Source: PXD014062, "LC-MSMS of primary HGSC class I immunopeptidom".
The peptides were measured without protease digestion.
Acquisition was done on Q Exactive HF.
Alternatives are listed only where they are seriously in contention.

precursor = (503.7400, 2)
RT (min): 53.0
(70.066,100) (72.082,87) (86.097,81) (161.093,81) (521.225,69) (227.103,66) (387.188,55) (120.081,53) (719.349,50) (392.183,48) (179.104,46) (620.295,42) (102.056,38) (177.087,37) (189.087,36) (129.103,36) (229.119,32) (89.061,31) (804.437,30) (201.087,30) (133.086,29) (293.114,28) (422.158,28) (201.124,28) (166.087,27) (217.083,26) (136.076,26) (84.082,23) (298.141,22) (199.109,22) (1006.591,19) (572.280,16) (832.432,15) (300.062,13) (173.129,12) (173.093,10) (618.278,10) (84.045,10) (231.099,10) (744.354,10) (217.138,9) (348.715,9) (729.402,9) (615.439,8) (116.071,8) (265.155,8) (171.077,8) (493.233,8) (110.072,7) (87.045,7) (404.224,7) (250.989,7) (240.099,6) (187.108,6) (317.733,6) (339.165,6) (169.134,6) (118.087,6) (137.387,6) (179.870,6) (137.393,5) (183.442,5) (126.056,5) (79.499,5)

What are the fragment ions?
mz,ion
70.066,imm(P)
72.082,imm(V)
84.045,imm(E-H2O)
102.056,imm(E)
136.076,imm(Y)
161.093,y(2)
201.124,a(2)
229.119,b(2)
298.141,internal-PEA
387.188,y(4)
392.183,b(3)
422.158,internal-EYE
493.233,a(4)
521.225,b(4)
620.295,b(5)

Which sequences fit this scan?
VEYEVPEAA
P(correct): 98%

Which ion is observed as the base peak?
Ion imm(P) is the peak at m/z 70.066: the immonium ion of proline.

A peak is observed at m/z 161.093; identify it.
m/z 161.093 is due to y(2), that is, the last 2 residues (AA), charge 1+.

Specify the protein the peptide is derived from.
Poly(U)-binding-splicing factor PUF60 (PUF60, Q9UHX1), residues 175 to 183.